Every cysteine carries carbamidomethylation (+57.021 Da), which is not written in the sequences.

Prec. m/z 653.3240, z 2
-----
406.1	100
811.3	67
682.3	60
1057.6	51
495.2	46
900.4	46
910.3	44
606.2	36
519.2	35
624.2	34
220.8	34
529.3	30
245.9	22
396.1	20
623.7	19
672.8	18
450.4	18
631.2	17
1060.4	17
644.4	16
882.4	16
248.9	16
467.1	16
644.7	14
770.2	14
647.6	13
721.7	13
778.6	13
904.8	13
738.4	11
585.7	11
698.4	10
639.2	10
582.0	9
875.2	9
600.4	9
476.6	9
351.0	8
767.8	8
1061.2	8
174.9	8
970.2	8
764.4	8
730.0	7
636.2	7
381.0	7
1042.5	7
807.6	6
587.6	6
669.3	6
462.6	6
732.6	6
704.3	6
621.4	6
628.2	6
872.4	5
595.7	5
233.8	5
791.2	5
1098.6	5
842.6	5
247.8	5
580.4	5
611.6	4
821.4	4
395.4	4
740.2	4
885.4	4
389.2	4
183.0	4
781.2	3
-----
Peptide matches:
* TFFVEYLCAR [99%]
PTMs: only the fixed ones
Formula: C61H88N14O16S
Calculated mass: 1304.6223 Da
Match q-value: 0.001
Protein: PrkA: serine protein kinase (prkA, K0NHV0)
Taxon: Desulfobacula toluolica
Order not shown by the fragments: T1-F2
Assigned peaks: 174.9 = y1; 396.1 = b3; 406.1 = y3; 495.2 = b4; 519.2 = y4; 529.3 = y8^2; 606.2 = b5-18; 624.2 = b5; 644.4 = prec-18^2; 682.3 = y5; 811.3 = y6; 872.4 = a7; 882.4 = b7-18; 900.4 = b7; 910.3 = y7; 1042.5 = b8-18; 1057.6 = y8; 1060.4 = b8; 1061.2 = b8 13C

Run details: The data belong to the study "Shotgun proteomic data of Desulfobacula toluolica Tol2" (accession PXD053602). The origin of the sample is Desulfobacula toluolica Tol2. Sample conditions: strain: Tol2; material: cells. Digestion of the proteins employed trypsin. The instrument in this experiment was Bruker Daltonics amaZon series. Fragments were measured at unit resolution, so match them within 0.5 m/z.